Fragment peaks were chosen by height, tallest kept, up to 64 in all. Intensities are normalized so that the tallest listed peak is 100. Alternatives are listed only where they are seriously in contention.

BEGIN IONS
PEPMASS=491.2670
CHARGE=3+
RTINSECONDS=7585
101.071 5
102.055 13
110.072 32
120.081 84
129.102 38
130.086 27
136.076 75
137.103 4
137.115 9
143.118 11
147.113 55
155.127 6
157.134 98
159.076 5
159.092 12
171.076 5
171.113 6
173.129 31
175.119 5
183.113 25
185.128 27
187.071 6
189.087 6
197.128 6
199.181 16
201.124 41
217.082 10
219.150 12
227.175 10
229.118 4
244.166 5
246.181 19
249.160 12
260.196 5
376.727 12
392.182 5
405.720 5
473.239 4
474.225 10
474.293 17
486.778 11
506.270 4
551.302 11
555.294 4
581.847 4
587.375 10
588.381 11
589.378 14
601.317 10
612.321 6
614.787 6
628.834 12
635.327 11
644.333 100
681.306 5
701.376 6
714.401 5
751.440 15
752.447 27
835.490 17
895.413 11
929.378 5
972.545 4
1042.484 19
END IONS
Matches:
  ALGQ[Deamidated]EHDITLFVK	0.99
PTMs: deamidation on Q4 | Share of listed intensity explained: 56% | Backbone bonds with an ion: 7 of 12 | From protein: Chloride intracellular channel protein 6 (CLIC6, Q96NY7) | Protein positions: 446-458 | Measured neutral mass: 1470.779 Da
Fragment annotation: 102.055 (imm E) | 110.072 (imm H) | 120.081 (imm F) | 129.102 (y1-H2O) | 130.086 (y1-NH3) | 143.118 (LG-CO internal) | 147.113 (y1) | 157.134 (a2) | 159.076 (GQ[Deamidated]-CO internal) | 171.113 (LG internal) | 185.128 (b2) | 187.071 (GQ[Deamidated] internal) | 197.128 (y3++) | 201.124 (DI-CO internal) | 229.118 (DI internal) | 246.181 (y2) | 486.778 (y8++) | 551.302 (y9++) | 635.327 (y11-H2O++) | 644.333 (y11++) | 835.490 (y7) | 972.545 (y8)

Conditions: Species sampled: Homo sapiens. For digestion, trypsin was used. The experiment used HCD for fragmentation.